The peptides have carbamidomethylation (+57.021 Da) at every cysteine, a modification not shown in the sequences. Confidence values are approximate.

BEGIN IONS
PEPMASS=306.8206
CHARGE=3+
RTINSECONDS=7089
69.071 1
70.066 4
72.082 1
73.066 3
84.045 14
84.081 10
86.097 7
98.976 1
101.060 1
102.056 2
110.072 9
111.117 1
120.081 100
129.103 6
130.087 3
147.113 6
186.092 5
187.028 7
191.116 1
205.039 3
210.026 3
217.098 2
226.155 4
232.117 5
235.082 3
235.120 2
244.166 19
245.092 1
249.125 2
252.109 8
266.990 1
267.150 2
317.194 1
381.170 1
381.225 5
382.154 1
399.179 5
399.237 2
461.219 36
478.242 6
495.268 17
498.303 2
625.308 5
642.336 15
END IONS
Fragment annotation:
ion	m/z
Imm-P	70.07
Imm-E-18	84.05
Imm-K-17	84.08
a1	102.06
Imm-H	110.07
Imm-F	120.08
y1-18	129.10
y1-17	130.09
y1	147.11
y3(2+)	191.12
y2-18	226.16
HP internal	235.12
y2	244.17
a2	249.13
NH internal	252.11
y3	381.23
FNH internal	399.18
y4-17	478.24
y4	495.27
y5-17	625.31
y5	642.34
What it could be:
  EFFNHPK (very high)
Modifications: none
Monoisotopic mass: 917.4396 Da
Precursor mass error: +0.5 ppm
Bond coverage: 5 of 6
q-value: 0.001
Neutral mass: 917.440 Da
Order not shown by the fragments: E1-F2

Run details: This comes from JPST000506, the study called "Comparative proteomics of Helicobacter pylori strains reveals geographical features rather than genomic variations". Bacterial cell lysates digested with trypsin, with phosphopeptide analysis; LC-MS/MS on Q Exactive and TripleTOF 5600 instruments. Proteins were digested with trypsin.